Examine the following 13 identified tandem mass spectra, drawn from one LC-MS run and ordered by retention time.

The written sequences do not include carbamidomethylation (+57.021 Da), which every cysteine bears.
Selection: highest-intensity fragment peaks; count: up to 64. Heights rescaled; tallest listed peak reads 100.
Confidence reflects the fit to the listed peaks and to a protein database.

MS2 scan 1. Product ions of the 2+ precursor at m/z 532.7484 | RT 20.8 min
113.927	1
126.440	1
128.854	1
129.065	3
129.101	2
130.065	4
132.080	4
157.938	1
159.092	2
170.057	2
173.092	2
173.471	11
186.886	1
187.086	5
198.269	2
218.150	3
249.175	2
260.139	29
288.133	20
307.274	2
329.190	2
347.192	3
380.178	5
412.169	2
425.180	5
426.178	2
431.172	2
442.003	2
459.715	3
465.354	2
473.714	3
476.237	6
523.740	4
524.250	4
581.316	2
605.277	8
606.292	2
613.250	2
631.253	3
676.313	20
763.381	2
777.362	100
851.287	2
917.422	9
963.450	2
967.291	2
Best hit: TWTAEEEAK
Probability: 99%
Competing matches: none close
Fragment ions: y1-H2O 129.10, immonium W 159.09, internal TA 173.09, y2 218.15, a2 260.14, b2 288.13, y3 347.19, y7-H2O²⁺ 380.18, y8-NH3²⁺ 473.71, y4 476.24, precursor-H2O²⁺ 523.74, y5 605.28, y6 676.31, y7 777.36, y8 963.45

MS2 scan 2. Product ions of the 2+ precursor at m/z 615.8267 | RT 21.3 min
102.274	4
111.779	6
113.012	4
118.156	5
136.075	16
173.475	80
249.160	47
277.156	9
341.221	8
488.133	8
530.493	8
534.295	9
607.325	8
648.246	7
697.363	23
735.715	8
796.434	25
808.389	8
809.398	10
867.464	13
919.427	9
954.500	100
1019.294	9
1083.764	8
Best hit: YLSAVNEHAVK
Probability: 90%
Competing matches: none close
Fragment ions: immonium Y 136.08, a2 249.16, b2 277.16, b5 534.30, precursor-NH3²⁺ 607.33, y6 697.36, y7 796.43, y8 867.46, y9 954.50

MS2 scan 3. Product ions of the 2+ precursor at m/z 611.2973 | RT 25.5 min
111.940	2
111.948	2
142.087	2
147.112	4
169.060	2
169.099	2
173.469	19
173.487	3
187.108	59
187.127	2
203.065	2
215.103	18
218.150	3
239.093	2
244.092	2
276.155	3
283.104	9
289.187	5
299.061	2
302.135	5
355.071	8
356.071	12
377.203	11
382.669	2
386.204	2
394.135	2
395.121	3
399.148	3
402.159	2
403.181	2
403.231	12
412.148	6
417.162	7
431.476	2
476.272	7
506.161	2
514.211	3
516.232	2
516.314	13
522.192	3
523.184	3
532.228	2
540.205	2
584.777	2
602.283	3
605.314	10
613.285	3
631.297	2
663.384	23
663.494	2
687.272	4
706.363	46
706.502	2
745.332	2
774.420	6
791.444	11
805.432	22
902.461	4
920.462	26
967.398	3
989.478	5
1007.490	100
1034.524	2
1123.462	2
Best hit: DVSDVTEVTEK
Probability: 99%
Competing matches: none close
Fragment ions: y1 147.11, a2 187.11, internal SD 203.07, b2 215.10, y2 276.16, b3 302.14, y3 377.20, b4-H2O 399.15, internal SDVT 403.18, b4 417.16, y4 476.27, b5 516.23, y5 605.31, y6 706.36, y7 805.43, y8 920.46, y9-H2O 989.48, y9 1007.49

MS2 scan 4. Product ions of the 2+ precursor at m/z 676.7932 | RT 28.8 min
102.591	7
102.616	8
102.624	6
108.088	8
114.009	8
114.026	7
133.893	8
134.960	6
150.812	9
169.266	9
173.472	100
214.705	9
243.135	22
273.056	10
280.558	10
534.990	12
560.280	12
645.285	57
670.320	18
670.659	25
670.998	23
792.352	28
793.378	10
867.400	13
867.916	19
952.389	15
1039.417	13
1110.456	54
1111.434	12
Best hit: LEASCFPEDER
Probability: 99%
Competing matches: none close
Fragment ions: b2 243.14, y5 645.29, y6 792.35, y7 952.39, y8 1039.42, y9 1110.46

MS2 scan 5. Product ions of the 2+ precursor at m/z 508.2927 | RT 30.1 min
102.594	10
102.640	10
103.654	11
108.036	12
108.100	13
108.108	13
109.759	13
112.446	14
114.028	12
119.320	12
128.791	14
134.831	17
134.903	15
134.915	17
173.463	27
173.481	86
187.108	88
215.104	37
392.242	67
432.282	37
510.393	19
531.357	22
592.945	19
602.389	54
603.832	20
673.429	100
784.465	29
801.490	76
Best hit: DVQAAVATIK
Probability: 99%
Competing matches: none close
Fragment ions: a2 187.11, b2 215.10, y8-H2O²⁺ 392.24, y4 432.28, y5 531.36, y6 602.39, y7 673.43, y8-NH3 784.47, y8 801.49

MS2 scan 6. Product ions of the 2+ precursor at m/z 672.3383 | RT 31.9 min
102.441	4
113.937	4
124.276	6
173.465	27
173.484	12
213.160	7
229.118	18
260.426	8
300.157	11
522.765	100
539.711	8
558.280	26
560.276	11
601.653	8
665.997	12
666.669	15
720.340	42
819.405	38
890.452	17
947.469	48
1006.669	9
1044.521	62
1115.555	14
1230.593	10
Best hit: IDAPGAVSEDELK
Probability: 99%
Competing matches: none close
Fragment ions: b2 229.12, b3 300.16, y10²⁺ 522.77, y11²⁺ 558.28, y6 720.34, y7 819.41, y8 890.45, y9 947.47, y10 1044.52, y11 1115.56, y12 1230.59

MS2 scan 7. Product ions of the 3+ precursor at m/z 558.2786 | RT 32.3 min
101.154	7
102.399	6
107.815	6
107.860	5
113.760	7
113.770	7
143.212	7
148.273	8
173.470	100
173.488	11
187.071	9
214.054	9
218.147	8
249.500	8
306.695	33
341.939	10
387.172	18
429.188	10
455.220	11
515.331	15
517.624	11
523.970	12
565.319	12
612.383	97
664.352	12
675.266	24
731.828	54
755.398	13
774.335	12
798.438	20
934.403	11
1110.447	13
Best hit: VPM[Oxidation]TDDVTGEPLVQR
Probability: 90%
Competing matches: none close
Fragment ions: y5²⁺ 306.70, y4 515.33, y5 612.38, b6 675.27, b7 774.34

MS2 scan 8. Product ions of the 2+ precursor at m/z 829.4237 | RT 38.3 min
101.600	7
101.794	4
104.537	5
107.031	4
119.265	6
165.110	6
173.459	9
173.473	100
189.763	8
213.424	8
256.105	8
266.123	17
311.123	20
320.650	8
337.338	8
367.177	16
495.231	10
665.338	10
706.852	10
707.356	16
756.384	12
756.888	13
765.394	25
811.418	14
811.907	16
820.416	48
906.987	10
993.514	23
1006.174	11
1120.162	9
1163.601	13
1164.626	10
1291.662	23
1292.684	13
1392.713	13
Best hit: GAHTGAGLGNSFLSNVR
Probability: 90%
Competing matches: none close
Fragment ions: b3 266.12, b4 367.18, b6 495.23, b8 665.34, y15-H2O²⁺ 756.38, y15-NH3²⁺ 756.89, y15²⁺ 765.39, precursor-H2O²⁺ 820.42, y9 993.51, y11 1163.60, y13 1291.66, y14 1392.71

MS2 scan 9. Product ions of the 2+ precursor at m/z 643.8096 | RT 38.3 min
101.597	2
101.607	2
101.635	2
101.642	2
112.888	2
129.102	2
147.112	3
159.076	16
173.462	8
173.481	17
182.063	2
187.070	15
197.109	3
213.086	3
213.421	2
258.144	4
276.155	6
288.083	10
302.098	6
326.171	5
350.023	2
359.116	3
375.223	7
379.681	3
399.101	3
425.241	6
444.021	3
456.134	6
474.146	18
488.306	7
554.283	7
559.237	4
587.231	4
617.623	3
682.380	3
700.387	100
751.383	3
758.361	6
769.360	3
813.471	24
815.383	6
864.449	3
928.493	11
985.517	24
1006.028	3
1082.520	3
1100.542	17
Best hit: DADGDIPDLVEK
Probability: 99%
Competing matches: none close
Fragment ions: y1-H2O 129.10, y1 147.11, a2 159.08, b2 187.07, internal PD 213.09, y2-H2O 258.14, y2 276.16, internal DGD 288.08, b3 302.10, internal DIP 326.17, b4 359.12, y3 375.22, internal PDLV 425.24, b5-H2O 456.13, b5 474.15, y4 488.31, internal PDLVE 554.28, a6 559.24, b6 587.23, y6-H2O 682.38, y6 700.39, y7 813.47, y8 928.49, y9 985.52, y10 1100.54

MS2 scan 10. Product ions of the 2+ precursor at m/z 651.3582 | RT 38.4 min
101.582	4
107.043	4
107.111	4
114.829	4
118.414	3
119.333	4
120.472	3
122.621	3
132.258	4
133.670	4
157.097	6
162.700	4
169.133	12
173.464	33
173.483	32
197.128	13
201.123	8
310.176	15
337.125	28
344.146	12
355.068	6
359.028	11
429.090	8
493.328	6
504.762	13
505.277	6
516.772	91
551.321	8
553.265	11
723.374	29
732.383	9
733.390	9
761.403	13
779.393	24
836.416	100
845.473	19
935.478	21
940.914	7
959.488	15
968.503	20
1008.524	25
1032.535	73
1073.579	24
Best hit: VGIPVGPTVGDYK
Probability: 99%
Competing matches: none close
Fragment ions: b2 157.10, internal PV-CO 169.13, internal PV 197.13, internal TV 201.12, y2 310.18, y10²⁺ 516.77, internal PVGPTV 551.32, y7 779.39, y8 836.42, y9 935.48, y10 1032.54

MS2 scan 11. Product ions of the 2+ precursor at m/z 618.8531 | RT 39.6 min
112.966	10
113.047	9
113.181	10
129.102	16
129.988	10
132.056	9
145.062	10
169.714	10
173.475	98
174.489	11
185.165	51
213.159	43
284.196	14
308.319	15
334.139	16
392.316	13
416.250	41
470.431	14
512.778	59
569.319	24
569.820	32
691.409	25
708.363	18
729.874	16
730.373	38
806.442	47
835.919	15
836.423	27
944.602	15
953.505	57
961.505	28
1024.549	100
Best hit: VLAFDFKPTAK
Probability: 99%
Competing matches: none close
Fragment ions: y1-H2O 129.10, a2 185.17, b2 213.16, b3 284.20, internal AFD 334.14, y4 416.25, y9²⁺ 512.78, y10²⁺ 569.32, y10²⁺ 13C 569.82, y6 691.41, y7 806.44, y8 953.51, y9 1024.55

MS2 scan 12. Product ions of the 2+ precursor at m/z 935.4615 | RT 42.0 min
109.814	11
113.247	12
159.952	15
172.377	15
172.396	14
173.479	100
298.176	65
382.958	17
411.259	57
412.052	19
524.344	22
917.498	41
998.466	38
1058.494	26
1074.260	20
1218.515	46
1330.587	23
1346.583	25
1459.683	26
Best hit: SPIILQCSNGGSAYFAGK
Probability: 90%
Competing matches: none close
Fragment ions: b3 298.18, b4 411.26, b5 524.34, y11 1058.49, y12 1218.52, y13 1346.58, y14 1459.68

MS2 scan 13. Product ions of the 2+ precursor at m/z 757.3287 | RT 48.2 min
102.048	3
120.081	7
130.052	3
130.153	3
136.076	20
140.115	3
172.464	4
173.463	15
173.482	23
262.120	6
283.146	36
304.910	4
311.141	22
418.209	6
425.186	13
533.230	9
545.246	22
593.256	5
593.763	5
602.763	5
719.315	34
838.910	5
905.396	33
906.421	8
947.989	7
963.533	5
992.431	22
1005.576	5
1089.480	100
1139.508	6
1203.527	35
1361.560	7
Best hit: YFNPSWWDENR
Probability: 99%
Competing matches: none close
Fragment ions: immonium F 120.08, immonium Y 136.08, internal FN 262.12, a2 283.15, b2 311.14, y3 418.21, b3 425.19, y4 533.23, y8²⁺ 545.25, y9-H2O²⁺ 593.26, y9-H2O²⁺ 13C 593.76, y5 719.32, y6 905.40, y7 992.43, y8 1089.48, y9 1203.53

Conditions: The sample material stems from Schizosaccharomyces japonicus. The study asks which proteins stably or transiently associate with the nuclear poly(A)-binding protein Pab2 in fission yeast Schizosaccharomyces japonicus, as part of work on Pab2's role in centromeric heterochromatin. Biotinylated proteins from a strain expressing Pab2-TurboID were compared with those from the untagged parental strain. Experimental condition: material: vegetative cells; genotype: parental strain (untagged); treatment: no bait (parental control); extract: streptavidin enrichment of biotinylated proteins. Proteins were digested with trypsin. Recorded with HCD fragmentation (instrument: Orbitrap Fusion).